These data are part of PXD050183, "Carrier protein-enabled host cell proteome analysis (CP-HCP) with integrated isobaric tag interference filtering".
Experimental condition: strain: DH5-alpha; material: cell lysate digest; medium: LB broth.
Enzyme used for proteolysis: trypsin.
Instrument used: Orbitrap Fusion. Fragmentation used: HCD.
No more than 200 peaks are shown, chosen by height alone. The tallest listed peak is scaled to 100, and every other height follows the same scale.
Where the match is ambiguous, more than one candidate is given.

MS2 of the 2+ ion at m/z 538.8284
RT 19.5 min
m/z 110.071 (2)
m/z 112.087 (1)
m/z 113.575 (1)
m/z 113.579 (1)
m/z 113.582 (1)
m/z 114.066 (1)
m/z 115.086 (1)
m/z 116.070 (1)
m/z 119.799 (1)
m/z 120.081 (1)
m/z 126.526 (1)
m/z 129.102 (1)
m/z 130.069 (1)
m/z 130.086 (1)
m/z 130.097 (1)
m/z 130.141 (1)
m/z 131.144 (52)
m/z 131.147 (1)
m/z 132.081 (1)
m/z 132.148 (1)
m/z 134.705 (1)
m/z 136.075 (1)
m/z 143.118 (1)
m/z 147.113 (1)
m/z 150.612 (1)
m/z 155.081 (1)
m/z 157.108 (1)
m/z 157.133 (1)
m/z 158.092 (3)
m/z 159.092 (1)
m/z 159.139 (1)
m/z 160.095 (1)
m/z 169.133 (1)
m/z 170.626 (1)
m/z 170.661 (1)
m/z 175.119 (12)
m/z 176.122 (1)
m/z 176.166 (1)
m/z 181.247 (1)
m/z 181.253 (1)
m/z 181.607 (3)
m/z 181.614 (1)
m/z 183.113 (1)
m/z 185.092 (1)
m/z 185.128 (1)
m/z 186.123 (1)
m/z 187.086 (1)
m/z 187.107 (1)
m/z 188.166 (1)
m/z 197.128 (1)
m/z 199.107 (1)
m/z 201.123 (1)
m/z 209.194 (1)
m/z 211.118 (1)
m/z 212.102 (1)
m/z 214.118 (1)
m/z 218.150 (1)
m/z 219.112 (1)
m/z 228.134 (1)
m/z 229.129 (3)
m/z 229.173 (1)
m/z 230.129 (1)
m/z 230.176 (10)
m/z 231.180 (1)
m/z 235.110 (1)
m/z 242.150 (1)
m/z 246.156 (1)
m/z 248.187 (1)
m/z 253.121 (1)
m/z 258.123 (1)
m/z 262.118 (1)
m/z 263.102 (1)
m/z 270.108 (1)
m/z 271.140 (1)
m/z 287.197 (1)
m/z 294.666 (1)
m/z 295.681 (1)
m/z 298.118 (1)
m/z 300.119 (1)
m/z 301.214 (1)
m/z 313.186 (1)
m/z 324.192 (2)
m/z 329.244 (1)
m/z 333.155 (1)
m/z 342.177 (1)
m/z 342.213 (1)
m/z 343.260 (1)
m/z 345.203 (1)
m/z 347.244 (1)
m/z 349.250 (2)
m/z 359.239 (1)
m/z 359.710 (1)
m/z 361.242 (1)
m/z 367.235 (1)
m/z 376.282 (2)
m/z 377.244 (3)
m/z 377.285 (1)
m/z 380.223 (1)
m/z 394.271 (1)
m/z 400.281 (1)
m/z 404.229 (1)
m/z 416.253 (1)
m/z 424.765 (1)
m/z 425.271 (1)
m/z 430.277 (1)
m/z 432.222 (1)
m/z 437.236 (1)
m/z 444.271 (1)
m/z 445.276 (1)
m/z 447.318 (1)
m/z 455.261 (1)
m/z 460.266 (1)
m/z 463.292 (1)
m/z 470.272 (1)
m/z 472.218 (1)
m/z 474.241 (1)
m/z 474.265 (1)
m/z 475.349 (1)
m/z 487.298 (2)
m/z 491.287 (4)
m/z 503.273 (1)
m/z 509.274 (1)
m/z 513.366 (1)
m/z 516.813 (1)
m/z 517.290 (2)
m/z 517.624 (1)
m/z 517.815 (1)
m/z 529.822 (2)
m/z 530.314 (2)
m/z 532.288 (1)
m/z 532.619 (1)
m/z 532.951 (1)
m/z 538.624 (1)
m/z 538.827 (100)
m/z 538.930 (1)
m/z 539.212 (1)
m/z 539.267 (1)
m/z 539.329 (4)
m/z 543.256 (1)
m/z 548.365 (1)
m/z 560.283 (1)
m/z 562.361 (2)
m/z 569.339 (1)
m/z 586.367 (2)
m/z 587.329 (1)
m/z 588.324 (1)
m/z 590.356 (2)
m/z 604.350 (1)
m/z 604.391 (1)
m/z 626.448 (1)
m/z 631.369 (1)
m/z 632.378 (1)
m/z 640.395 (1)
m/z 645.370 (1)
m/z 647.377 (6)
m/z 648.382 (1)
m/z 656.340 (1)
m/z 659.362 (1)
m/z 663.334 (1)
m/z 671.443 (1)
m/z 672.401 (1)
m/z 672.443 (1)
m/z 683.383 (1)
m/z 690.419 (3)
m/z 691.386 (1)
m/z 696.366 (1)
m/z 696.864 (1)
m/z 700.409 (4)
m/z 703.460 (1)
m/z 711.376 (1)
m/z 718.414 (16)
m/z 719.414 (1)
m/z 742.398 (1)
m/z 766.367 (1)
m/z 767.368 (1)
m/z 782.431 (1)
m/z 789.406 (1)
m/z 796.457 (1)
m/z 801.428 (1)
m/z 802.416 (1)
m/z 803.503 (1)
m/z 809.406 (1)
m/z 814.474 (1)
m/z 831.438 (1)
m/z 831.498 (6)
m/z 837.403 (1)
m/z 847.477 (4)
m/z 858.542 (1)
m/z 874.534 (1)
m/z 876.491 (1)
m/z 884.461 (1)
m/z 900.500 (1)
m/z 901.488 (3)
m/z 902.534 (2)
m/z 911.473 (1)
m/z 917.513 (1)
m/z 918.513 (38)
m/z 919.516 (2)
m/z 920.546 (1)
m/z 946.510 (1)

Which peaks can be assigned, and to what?
y1 +R 175.119 | y2 +A 246.156 | y3 +I 359.239 | y4 +A 430.277 | y5 +G 487.298 | y6 +V 586.367 | y7 +N 700.409 | b1 +(tmt)-F 377.244 | b2 +N 491.287 | b3 +V 590.356 | b4 +G 647.377 | b5 +A 718.414 | b6 +I 831.498 | b7 +A 902.534 | y1-H2O 157.108 | y1-NH3 158.092 | y2-NH3 229.129 | y3-NH3 342.213 | y5-NH3 470.272 | y6-NH3 569.339 | y7-NH3 683.383 | b2-NH3 474.265 | b6-NH3 814.474 | a1 349.250 | a2 463.292 | a3 562.361 | a5 690.419 | a6 803.503 | a7 874.534 | precursor-H2O++ 529.822 | precursor-NH3++ 530.314 | precursor++ 538.827 | int(AI-CO) 157.133 | int(AI) 185.128 | int(NV-CO) 186.123 | int(NV) 214.118 | int(VGA) 228.134 | int(GAI) 242.150 | int(NVG) 271.140 | int(GAIA) 313.186 | int(NVGA) 342.177 | imm R-NH3 112.087 | imm F 120.081 | reporter ion 130.141 | reporter ion 131.144 | reporter ion 131.147 | reporter ion M+1 132.148 | y1 M+1 176.122 | b4 M+1 648.382 | b5 M+1 719.414

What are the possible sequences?
(tmt)-FNVGAIAR
Confidence in the match: near certain

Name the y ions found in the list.
y1, y2, y3, y4, y5, y6 and y7.

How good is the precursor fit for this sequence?
The calculated m/z is 538.8243, so the error is +7.5 ppm.

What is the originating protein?
Cytidine deaminase (cdd, Q8X648), residues 71 to 78.

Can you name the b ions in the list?
b1, b2, b3, b4, b5, b6 and b7.